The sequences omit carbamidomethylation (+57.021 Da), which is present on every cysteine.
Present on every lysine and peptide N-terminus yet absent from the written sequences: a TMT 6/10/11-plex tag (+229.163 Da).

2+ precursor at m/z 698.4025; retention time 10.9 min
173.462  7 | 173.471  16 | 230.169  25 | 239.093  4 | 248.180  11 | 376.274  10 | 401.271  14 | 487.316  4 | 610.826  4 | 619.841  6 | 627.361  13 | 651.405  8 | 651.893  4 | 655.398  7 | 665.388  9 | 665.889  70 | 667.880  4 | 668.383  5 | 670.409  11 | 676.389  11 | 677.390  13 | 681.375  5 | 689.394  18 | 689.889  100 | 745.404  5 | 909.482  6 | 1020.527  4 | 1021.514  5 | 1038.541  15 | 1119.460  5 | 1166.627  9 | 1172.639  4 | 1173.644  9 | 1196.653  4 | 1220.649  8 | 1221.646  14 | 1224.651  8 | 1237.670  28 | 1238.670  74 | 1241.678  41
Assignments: y1 at 376.27 | y3 at 651.41 | y5 at 909.48 | b2 at 487.32 | b4 at 745.40 | b6 at 1020.53 | p-H2O^2+ at 689.39 | p-NH3^2+ at 689.89 | tag ion at 230.17
Assignment: TREEFQK - 80%; alternatively something else - 20%

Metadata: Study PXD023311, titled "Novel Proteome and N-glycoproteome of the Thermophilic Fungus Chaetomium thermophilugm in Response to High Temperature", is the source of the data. Taxon: Thermochaetoides thermophila. The sample: strain: CGMCC 3.17990; material: mycelium; medium: CCM medium; time: 3 days growth; temperature: 30, 50 and 55 °C mixed in one TMT set; fraction: 16. The digest was prepared with trypsin. Instrument used: Q Exactive Plus. Fragmentation used: HCD.